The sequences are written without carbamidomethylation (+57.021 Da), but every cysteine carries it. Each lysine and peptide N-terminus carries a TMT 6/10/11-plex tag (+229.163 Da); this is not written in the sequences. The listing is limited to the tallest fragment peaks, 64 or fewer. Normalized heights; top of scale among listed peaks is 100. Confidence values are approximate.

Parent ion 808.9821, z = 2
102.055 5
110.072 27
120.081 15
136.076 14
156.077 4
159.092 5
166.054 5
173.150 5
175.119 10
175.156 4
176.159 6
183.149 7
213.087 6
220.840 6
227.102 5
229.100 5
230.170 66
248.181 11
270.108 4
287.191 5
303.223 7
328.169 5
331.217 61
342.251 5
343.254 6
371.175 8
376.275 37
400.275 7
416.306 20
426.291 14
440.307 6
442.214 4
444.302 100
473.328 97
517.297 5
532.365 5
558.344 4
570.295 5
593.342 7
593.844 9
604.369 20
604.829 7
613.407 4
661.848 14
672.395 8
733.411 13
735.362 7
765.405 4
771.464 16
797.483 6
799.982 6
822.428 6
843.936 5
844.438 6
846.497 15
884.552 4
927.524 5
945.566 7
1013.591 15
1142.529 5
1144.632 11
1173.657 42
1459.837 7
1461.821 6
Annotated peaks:
376.275	y1
473.328	y2
604.369	y3
733.411	y4
846.497	y5
945.566	y6
1173.657	y8
331.217	b1
444.302	b2
672.395	b4
771.464	b5
884.552	b6
1013.591	b7
1144.632	b8
426.291	b2-H2O
303.223	a1
416.306	a2
799.982	precursor-H2O^2
229.100	int PM
328.169	int PMV
570.295	int PMVIE
102.055	immonium E
230.170	tag ion
Peptide candidates:
#1 TIPMVIEMPK, 99%
Monoisotopic mass: 1615.9447 Da | Precursor error: +3.1 ppm | Explained intensity: 67% | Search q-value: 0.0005 | Protein's organism: Oceanidesulfovibrio marinus | Order taken from the database: P3-M4

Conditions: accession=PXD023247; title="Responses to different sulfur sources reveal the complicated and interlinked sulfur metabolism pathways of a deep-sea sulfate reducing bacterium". The sample under study is from Oceanidesulfovibrio marinus. Conditions of this sample: run type: fraction series; strain: CS1; material: cells. The proteins were cleaved with trypsin. Spectra were recorded on Q Exactive Plus using HCD fragmentation.